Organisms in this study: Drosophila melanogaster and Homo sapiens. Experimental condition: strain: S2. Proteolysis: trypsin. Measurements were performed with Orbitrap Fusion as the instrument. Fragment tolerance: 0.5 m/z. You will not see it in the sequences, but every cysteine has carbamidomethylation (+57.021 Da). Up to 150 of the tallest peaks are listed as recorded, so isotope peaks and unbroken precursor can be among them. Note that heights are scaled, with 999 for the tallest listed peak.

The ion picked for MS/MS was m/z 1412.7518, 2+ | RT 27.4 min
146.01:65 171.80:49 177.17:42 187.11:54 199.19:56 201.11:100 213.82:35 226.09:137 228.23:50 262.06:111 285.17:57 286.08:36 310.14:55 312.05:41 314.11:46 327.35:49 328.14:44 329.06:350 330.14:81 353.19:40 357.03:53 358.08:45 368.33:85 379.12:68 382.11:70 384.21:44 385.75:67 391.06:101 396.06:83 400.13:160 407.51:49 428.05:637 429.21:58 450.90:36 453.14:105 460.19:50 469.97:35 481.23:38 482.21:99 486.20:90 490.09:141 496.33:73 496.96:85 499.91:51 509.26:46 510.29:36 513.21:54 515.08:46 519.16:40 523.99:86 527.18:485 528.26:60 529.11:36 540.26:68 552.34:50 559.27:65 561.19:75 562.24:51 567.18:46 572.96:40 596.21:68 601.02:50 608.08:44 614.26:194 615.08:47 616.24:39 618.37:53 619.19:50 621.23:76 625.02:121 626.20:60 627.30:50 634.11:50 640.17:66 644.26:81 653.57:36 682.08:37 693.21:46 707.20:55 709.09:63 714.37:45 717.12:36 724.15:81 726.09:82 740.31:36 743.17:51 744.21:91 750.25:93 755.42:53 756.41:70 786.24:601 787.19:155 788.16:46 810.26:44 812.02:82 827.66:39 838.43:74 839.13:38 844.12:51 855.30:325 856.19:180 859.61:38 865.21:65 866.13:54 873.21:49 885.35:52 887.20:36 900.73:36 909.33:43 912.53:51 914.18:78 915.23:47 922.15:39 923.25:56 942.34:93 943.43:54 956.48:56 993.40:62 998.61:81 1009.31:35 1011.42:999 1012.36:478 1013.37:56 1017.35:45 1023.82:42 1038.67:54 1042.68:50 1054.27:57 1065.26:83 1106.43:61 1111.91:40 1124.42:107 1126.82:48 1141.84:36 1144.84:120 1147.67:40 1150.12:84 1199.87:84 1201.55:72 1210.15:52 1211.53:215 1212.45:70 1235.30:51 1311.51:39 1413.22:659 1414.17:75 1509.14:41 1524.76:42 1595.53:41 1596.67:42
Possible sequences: {"AEQVVSQLSSDGVLTVSIPKPQAVEDK": "very strong, 99%"}
Modified residues: none | Molecular formula: C122H206N32O44 | Mass error: +0.9 ppm | Intensity explained: 45% | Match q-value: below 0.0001
Interpreted peaks: y2 262.06; y3 391.06; y4 490.09; y5 561.19; y7 786.24; y9 1011.42; y10 1124.42; y11 1211.53; y14 1524.76; b2 201.11; b3 329.06; b4 428.05; b5 527.18; b6 614.26; b8 855.30; b9 942.34; b12 1201.55; y9-H2O 993.40; b3-NH3 312.05; b6-H2O 596.21; b7-H2O 724.15; a4 400.13; b4 M+1 429.21; b5 M+1 528.26; b6 M+1 615.08; y7 M+1 787.19; b8 M+1 856.19; b9 M+1 943.43; y9 M+1 1012.36; y11 M+1 1212.45